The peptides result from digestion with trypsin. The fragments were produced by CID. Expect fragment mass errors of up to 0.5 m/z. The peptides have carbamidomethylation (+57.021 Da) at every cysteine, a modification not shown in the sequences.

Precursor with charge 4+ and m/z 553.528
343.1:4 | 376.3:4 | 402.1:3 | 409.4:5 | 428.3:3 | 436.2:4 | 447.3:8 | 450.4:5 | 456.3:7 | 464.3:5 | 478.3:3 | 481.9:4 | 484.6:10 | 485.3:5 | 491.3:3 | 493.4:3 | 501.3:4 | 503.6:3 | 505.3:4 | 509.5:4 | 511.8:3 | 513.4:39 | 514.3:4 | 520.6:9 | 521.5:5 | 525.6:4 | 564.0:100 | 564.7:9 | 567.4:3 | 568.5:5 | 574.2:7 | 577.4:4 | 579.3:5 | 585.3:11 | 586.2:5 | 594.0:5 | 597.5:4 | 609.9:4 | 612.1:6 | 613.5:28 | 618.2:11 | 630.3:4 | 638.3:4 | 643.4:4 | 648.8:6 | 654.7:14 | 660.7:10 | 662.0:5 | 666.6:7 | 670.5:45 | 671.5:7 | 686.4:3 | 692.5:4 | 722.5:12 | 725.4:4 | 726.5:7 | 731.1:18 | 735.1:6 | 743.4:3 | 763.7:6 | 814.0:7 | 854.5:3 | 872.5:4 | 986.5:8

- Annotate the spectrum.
    450.4 y3+ +FKR
  579.3 y4+ +E
  692.5 y5+ +L
  513.4 y8++ +GM[+15.9949]E
  564.0 y9++ +T
  670.5 y11++ +NV
  343.1 b3+ +LTQ
  456.3 b4+ +I
  585.3 b5+ +E
  686.4 b6+ +T
  743.4 b7+ +G
  986.5 b9+ +EN
  613.5 y10++ or b12-H2O++
  586.2 b5+ 13C

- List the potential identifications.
  #1 LTQIETGENVTGM[+15.9949]ELEFKR 99%

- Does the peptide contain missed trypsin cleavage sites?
  1 (after K18).